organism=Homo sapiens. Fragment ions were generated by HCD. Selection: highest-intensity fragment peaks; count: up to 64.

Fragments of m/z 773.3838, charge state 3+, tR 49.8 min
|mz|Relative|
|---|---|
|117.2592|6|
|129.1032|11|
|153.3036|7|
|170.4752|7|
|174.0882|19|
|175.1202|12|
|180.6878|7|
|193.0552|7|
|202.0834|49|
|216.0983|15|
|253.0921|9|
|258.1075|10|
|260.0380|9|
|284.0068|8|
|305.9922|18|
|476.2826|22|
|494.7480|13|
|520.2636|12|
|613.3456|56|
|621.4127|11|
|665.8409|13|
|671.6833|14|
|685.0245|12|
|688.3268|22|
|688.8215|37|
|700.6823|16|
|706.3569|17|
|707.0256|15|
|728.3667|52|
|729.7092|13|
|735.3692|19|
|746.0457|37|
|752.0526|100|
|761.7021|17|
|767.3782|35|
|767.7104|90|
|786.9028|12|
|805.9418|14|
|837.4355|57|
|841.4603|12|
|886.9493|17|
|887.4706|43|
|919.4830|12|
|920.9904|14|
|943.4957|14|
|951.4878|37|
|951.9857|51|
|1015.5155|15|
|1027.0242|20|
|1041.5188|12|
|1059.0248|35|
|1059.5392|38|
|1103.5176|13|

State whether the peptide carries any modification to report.
Yes, the peptide has oxidation on M13.

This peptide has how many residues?
It has 20 residues.

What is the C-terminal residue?
That is arginine (R).

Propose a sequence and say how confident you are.
NSSQEVTKDLLDM[+15.9949]IDHTSIR (99%)

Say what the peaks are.
ion	m/z
a2	174.09
y1	175.12
b2	202.08
internal SQ	216.10
internal DH	253.09
internal QE	258.11
y4	476.28
y8++	494.75
y5	613.35
b12++	665.84
y18+++	706.36
y6	728.37
y19+++	735.37
precursor-CH4SO+++	752.05
precursor-H2O+++	767.38
precursor-NH3+++	767.71
y13++	786.90
y14++	837.44
y7	841.46
y15++	886.95
y16-CH4SO++	919.48
y16++	951.49
y16++ isotope	951.99
y17++	1015.52
y18++	1059.02
y9	1103.52